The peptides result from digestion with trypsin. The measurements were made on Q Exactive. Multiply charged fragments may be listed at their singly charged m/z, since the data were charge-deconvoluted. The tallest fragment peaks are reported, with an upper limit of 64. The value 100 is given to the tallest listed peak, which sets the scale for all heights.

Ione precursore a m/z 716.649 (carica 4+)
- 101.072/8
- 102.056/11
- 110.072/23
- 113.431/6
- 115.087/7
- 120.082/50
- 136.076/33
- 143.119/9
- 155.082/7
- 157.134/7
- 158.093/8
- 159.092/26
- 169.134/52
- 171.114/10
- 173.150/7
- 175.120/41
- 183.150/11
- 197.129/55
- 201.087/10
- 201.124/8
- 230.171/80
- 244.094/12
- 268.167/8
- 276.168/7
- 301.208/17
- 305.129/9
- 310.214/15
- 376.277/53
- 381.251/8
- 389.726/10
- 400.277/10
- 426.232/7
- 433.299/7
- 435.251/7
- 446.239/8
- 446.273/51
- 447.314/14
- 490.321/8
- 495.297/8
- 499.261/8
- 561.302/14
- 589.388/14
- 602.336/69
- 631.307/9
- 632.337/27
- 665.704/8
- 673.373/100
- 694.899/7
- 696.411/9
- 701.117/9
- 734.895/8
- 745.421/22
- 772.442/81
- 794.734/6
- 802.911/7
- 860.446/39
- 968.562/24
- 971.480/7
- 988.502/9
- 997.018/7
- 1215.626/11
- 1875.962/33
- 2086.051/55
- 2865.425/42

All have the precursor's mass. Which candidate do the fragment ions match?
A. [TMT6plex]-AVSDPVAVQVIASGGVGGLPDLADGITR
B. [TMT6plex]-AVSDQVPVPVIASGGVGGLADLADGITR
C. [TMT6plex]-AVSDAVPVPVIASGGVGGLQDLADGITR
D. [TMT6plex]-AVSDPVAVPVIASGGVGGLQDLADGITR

Selected: C, [TMT6plex]-AVSDAVPVPVIASGGVGGLQDLADGITR. Matched b and y ion counts: 11 for A, 10 for B, 15 for C and 13 for D.

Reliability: confident
Peak assignments: y(1) 175.12 | y(2) 276.17 | y(4) 446.27 | y(5) 561.30 | y(6) 632.34 | y(7) 745.42 | y(8) 860.45 | y(9) 988.50 | y(12) 1215.63 | b(1) 301.21 | b(2) 400.28 | b(4) 602.34 | b(5) 673.37 | b(6) 772.44 | b(8) 968.56 | y(1)-NH3 158.09 | y(9)-NH3 971.48 | internal-ADG 244.09 | internal-AVP 268.17 | internal-PVI 310.21 | internal-PVIA 381.25 | imm. Q 101.07 | tag ion 230.17